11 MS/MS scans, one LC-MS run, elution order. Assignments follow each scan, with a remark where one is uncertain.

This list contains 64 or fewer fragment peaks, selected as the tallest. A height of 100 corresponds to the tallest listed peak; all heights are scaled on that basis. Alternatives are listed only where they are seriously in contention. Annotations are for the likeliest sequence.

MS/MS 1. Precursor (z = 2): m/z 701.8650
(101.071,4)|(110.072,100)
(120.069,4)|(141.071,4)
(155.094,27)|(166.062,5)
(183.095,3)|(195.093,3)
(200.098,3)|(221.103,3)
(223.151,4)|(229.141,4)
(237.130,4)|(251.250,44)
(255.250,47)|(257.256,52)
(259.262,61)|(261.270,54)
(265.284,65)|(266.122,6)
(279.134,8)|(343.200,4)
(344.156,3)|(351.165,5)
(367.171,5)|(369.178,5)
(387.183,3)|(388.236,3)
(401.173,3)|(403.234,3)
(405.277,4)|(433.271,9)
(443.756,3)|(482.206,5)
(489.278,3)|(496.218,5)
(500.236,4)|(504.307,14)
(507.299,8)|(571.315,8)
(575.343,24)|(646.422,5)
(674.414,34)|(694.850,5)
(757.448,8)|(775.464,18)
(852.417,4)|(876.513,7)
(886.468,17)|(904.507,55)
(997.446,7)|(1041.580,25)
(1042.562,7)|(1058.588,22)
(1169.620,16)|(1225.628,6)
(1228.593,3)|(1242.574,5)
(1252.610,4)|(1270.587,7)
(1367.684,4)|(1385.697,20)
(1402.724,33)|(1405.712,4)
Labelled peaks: 101.071: immonium Q; 110.072: immonium H; 344.156: y3-18; 367.171: int. HQT; 405.277: a1; 433.271: b1; 482.206: y4-17; 504.307: b2; 575.343: b3; 646.422: a4; 674.414: b4; 757.448: b5-18; 775.464: b5; 876.513: a6; 904.507: b6; 1041.580: b7; 1169.620: b8; 1402.724: precursor
Putative peptide: [TMTpro]-QAAVTEHQTN
Estimated confidence: 0.99
Runners-up: none in contention
Monoisotopic mass: 1401.7173 Da
Precursor mass error: -1.3 ppm
Measured neutral mass: 1401.715 Da

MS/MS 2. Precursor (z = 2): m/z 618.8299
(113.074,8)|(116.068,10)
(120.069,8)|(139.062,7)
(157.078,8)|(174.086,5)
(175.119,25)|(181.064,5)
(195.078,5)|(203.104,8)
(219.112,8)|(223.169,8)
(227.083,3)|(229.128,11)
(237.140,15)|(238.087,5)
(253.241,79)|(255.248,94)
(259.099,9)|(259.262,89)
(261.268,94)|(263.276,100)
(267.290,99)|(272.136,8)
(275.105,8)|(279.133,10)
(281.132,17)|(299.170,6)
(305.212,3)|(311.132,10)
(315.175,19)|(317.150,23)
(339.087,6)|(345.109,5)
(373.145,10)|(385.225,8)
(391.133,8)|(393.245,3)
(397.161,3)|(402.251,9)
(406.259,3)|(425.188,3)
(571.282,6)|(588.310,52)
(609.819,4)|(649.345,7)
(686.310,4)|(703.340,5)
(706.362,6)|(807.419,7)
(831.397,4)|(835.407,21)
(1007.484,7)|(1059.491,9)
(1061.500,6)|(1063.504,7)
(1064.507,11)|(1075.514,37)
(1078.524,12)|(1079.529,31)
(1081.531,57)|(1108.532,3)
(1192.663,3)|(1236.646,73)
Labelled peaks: 175.119: y1; 272.136: y2-17; 305.212: whole tag; 385.225: y3-17; 402.251: y3; 406.259: b1; 571.282: y5-17; 588.310: y5; 609.819: precursor-18^2+; 649.345: b3; 686.310: y6-17; 703.340: y6; 706.362: b4; 807.419: a5; 831.397: y7; 835.407: b5; 1236.646: precursor
Putative peptide: [TMTpro]-TQDGEINR
Estimated confidence: 0.90
Runners-up: none in contention
Monoisotopic mass: 1235.6431 Da
Precursor mass error: +1.8 ppm
Protein match: RING finger protein 214 (Rnf214, G3IAK3)
Residues: 332-339
Measured neutral mass: 1235.645 Da

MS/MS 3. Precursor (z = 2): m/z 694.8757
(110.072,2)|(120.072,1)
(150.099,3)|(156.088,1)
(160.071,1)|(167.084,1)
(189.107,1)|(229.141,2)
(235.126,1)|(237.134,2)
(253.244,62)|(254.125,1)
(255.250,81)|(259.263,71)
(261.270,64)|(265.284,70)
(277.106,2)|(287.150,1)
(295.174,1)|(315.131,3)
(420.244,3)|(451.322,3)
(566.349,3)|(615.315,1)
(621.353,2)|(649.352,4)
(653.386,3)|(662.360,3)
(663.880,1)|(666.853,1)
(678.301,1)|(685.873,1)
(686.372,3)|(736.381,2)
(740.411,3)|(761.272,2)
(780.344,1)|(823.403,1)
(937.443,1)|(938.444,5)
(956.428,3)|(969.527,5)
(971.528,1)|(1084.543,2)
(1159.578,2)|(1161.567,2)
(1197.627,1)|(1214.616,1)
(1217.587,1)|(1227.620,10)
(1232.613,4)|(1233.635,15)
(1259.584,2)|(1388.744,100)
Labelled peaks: 420.244: b1; 451.322: y1; 566.349: y2; 621.353: a3; 649.352: b3; 653.386: y3; 685.873: precursor-18^2+; 686.372: precursor-17^2+; 736.381: b4; 740.411: y4; 823.403: b5; 938.444: b6; 969.527: y6
Putative peptide: [TMTpro]-DTQSSDK[TMTpro]
Estimated confidence: 0.90
Runners-up: none in contention
Monoisotopic mass: 1387.7440 Da
Precursor mass error: -5.2 ppm
Measured neutral mass: 1387.737 Da

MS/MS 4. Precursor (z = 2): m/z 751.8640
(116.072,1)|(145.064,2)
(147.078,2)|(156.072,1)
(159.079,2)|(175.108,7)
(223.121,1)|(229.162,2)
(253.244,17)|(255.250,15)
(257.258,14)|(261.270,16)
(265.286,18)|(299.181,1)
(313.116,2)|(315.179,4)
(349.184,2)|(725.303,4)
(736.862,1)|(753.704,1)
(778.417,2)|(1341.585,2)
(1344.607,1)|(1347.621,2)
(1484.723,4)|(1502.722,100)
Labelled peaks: 349.184: y3; 725.303: y7; 778.417: b5; 1502.722: precursor
Putative peptide: [TMTpro]-TLSGDSSSDSSR
Estimated confidence: 0.60
Runners-up: none in contention
Measured neutral mass: 1501.713 Da

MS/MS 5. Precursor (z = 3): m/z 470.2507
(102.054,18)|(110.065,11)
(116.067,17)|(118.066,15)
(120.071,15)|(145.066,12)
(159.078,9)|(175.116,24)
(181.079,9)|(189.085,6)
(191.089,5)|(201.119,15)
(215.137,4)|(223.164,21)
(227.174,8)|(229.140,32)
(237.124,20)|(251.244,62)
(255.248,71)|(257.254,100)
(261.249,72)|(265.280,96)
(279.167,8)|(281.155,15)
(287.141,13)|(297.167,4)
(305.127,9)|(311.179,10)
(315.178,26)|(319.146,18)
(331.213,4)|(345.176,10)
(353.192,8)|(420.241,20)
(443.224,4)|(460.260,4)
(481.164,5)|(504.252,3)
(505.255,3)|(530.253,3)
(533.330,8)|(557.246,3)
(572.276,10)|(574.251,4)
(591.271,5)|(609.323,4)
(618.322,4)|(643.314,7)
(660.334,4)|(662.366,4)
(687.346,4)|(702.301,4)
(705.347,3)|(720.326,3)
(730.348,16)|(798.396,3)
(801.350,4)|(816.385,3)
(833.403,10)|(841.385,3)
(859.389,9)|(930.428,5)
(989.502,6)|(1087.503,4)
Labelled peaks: 102.054: immonium E; 175.116: y1; 420.241: b1; 460.260: y3; 533.330: b2; 572.276: y4-17; 643.314: y5-17; 660.334: y5; 662.366: b3; 730.348: y6-17; 859.389: y7-17; 989.502: y8
Putative peptide: [TMTpro]-DLESAEERR
Estimated confidence: 0.90
Runners-up: none in contention
Monoisotopic mass: 1407.7279 Da
Precursor mass error: +1.7 ppm
Protein match: 26S proteasome non-ATPase regulatory subunit 3 (LOC100759692, A0A9J7G9V4)
Residues: 501-509
Measured neutral mass: 1407.730 Da

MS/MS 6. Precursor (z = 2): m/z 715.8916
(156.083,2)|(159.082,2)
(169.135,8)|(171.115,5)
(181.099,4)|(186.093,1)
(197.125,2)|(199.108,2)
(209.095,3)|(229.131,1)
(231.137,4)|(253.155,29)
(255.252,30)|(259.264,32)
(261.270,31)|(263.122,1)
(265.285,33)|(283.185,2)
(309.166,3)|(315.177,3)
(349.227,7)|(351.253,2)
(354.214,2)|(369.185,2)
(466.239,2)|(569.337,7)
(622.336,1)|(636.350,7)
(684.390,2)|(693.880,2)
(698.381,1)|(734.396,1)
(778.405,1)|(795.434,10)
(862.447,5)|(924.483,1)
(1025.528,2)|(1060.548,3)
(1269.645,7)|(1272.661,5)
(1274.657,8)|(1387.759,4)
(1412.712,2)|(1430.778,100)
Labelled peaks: 354.214: y3-17; 569.337: y5; 636.350: b3; 698.381: y6; 778.405: y7-17; 795.434: y7; 862.447: b5; 924.483: y8; 1025.528: y9; 1060.548: b7; 1430.778: precursor
Putative peptide: [TMTpro]-TTEPEPTPVR
Estimated confidence: 0.90
Runners-up: none in contention
Monoisotopic mass: 1429.7737 Da
Precursor mass error: -3.6 ppm
Protein match: Interferon gamma receptor 1 (Ifngr1, G3GW63)
Residues: 422-431
Measured neutral mass: 1429.769 Da

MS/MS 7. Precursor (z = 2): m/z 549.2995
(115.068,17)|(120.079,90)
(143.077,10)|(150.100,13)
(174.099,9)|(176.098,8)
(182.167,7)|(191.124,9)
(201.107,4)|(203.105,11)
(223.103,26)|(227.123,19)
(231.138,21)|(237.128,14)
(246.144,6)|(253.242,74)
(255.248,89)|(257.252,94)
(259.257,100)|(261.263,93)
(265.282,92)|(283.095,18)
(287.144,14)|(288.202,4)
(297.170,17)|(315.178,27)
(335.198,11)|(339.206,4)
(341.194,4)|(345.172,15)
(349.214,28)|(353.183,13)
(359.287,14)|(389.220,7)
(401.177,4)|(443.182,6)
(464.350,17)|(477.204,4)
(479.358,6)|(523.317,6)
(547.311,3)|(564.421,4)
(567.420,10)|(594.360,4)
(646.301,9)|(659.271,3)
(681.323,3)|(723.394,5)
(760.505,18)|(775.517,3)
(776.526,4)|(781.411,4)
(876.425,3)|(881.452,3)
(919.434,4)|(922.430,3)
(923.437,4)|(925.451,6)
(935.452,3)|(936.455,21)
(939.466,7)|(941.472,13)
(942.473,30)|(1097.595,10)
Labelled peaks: 120.079: immonium F; 523.317: b2; 594.360: b3; 723.394: b4; 1097.595: precursor
Putative peptide: [TMTpro]-FAAEEAR
Estimated confidence: 0.85
Runners-up: none in contention
Monoisotopic mass: 1096.5838 Da
Precursor mass error: +0.6 ppm
Measured neutral mass: 1096.584 Da

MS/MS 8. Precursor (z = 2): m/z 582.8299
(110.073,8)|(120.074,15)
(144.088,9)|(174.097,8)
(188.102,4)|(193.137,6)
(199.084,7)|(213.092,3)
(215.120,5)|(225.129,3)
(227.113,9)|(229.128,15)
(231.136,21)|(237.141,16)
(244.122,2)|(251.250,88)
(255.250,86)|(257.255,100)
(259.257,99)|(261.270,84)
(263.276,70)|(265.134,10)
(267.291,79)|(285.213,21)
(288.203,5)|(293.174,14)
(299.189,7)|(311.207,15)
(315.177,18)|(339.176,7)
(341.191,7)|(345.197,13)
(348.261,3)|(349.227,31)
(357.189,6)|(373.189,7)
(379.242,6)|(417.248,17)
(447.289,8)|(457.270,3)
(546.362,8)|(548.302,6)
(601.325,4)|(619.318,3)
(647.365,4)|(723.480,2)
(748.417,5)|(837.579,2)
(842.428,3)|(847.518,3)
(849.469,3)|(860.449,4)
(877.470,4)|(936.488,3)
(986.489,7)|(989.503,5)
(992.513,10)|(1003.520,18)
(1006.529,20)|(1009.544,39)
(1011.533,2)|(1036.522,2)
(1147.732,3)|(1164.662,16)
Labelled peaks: 288.203: y2; 348.261: a1; 417.248: y3; 447.289: b2; 546.362: b3; 748.417: b5; 849.469: a6; 877.470: b6; 1164.662: precursor
Putative peptide: [TMTpro]-AAVSDELR
Estimated confidence: 0.90
Runners-up: none in contention
Monoisotopic mass: 1163.6471 Da
Precursor mass error: -1.6 ppm
Measured neutral mass: 1163.645 Da

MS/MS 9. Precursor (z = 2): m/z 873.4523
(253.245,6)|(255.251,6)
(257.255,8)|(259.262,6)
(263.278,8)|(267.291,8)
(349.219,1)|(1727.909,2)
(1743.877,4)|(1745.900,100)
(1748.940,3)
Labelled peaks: 1745.900: precursor
Putative peptide: [TMTpro]-AQEGPDAEIIGGER
Estimated confidence: 0.60
Runners-up: none in contention
Measured neutral mass: 1744.890 Da

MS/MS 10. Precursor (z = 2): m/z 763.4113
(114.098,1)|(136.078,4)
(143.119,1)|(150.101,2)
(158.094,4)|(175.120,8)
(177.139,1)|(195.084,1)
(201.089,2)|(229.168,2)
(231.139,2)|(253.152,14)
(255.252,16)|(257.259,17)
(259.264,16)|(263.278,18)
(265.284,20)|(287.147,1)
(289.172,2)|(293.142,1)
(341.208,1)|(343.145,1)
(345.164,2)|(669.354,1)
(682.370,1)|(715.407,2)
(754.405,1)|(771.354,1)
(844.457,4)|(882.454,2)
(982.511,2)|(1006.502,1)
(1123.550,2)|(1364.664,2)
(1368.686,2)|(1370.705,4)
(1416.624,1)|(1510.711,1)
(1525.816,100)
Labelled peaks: 136.078: immonium Y; 158.094: y1-17; 175.120: y1; 682.370: b3; 715.407: y6; 754.405: precursor-18^2+; 844.457: y7; 882.454: b5; 1525.816: precursor
Putative peptide: [TMTpro]-VYDEAVQLER
Estimated confidence: 0.90
Runners-up: none in contention
Monoisotopic mass: 1524.8109 Da
Precursor mass error: -1.8 ppm
Measured neutral mass: 1524.808 Da

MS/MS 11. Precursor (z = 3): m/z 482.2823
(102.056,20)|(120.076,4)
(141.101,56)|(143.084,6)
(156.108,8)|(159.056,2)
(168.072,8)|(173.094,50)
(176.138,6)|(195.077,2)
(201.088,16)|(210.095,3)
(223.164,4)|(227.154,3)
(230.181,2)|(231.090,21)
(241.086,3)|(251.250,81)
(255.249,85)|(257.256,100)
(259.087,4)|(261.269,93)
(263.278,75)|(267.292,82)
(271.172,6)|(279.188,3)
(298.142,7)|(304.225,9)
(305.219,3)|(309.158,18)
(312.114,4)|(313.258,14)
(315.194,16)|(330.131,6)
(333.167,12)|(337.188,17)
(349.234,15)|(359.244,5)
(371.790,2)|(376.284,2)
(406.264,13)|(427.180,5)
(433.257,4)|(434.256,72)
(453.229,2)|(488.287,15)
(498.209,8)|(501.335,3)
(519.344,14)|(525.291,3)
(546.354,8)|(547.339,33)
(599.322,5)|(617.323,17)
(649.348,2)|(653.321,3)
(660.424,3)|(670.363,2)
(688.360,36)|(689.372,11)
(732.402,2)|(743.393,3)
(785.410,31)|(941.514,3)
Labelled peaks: 102.056: immonium E; 330.131: int. AEE; 406.264: a1; 427.180: int. PAEE; 434.256: b1; 519.344: a2; 547.339: b2; 617.323: y5; 660.424: b3; 688.360: y6; 785.410: y7
Putative peptide: [TMTpro]-ELIPAEEALR
Estimated confidence: 0.99
Runners-up: none in contention
Monoisotopic mass: 1443.8258 Da
Precursor mass error: -0.5 ppm
Measured neutral mass: 1443.825 Da

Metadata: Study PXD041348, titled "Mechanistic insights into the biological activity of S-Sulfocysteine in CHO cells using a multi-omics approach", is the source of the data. Organism of origin: Cricetulus griseus. Conditions of this sample: run type: fraction series; strain: CHO-K1 GS; material: cells; extract: tryptic peptides, high pH reversed-phase fraction; fraction: fraction 1. The proteins had been digested by trypsin. For these measurements the instrument was timsTOF Pro.